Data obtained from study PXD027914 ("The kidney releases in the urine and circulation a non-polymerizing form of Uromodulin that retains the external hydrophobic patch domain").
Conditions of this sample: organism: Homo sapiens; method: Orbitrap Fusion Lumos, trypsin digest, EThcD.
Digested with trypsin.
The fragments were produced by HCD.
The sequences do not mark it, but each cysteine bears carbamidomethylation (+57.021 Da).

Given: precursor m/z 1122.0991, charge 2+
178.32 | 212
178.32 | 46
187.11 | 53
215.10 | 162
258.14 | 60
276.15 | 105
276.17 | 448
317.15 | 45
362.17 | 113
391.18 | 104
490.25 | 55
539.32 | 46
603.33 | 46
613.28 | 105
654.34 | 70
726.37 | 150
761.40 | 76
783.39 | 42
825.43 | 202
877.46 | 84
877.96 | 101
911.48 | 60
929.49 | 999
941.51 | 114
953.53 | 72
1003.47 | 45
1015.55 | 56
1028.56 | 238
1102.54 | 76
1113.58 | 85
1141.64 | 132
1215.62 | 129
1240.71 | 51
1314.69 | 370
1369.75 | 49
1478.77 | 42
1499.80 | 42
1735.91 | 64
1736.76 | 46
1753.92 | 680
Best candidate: DVFKPGTEEVIVPAGTLVDEK
Probability correct: 99%
Not ruled out: none close
Mods: none; Elemental formula: C101H163N23O34; Calculated mass: 2242.1733 Da; Mass error: +4.6 ppm; Cleavages seen: 12 of 20; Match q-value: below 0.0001; Stretches of unproven order: D1-V2, K4-E8, P13-A14, G15-T16, E20-K21
Peak labels:
187.11	a2
215.10	b2
258.14	y2-18
276.15	y2
276.17	int FK
362.17	b3
391.18	y3
490.25	y4
539.32	int PAGTLV
603.33	y5
613.28	int PGTEEV
761.40	y7
877.46	b17^2+
877.96	b17^2+ isotope
911.48	y9-18
929.49	y9
941.51	y18^2+
1003.47	b9
1028.56	y10
1102.54	b10
1113.58	p-17^2+
1141.64	y11
1215.62	b11
1240.71	y12
1314.69	b12
1369.75	y13